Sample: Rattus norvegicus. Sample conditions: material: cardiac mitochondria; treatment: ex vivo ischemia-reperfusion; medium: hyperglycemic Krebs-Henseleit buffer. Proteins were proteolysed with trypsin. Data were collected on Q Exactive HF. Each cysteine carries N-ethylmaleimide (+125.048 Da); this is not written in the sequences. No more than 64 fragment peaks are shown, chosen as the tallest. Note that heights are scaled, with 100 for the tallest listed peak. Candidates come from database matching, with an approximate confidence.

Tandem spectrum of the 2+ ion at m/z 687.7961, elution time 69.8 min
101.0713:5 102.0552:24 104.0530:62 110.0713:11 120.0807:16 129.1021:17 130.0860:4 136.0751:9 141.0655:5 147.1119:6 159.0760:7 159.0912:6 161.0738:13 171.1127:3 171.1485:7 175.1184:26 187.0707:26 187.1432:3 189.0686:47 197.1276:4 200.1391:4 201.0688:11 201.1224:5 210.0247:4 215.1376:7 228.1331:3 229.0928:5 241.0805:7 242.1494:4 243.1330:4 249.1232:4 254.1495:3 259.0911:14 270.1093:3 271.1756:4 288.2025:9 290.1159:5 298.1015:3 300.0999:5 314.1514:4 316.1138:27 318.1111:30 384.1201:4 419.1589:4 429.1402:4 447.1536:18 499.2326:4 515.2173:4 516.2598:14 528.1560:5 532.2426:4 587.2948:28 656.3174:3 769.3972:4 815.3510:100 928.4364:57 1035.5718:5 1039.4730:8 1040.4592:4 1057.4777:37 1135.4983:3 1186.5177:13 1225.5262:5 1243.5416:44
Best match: MGEEICACIR (99%)
Molecular formula: C56H91N15O19S3 | Theoretical neutral mass: 1373.5778 Da | Precursor error: -0.1 ppm | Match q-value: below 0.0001 | Precursor neutral mass: 1373.578 Da
Ions assigned: imm E = 102.0552, imm M = 104.0530, int. GE-28 = 159.0760, a2 = 161.0738, y1 = 175.1184, int. GE = 187.0707, b2 = 189.0686, int. EI-28 = 215.1376, int. EE-18 = 241.0805, int. EI = 243.1330, int. EE = 259.0911, y2-17 = 271.1756, y2 = 288.2025, a3 = 290.1159, int. GEE-18 = 298.1015, b3-18 = 300.0999, int. GEE = 316.1138, b3 = 318.1111, a4 = 419.1589, b4-18 = 429.1402, b4 = 447.1536, y3-17 = 499.2326, y3 = 516.2598, int. CAC = 528.1560, y4 = 587.2948, y5 = 815.3510, y6 = 928.4364, y7-18 = 1039.4730, y7-17 = 1040.4592, y7 = 1057.4777, y8 = 1186.5177, y9-18 = 1225.5262, y9 = 1243.5416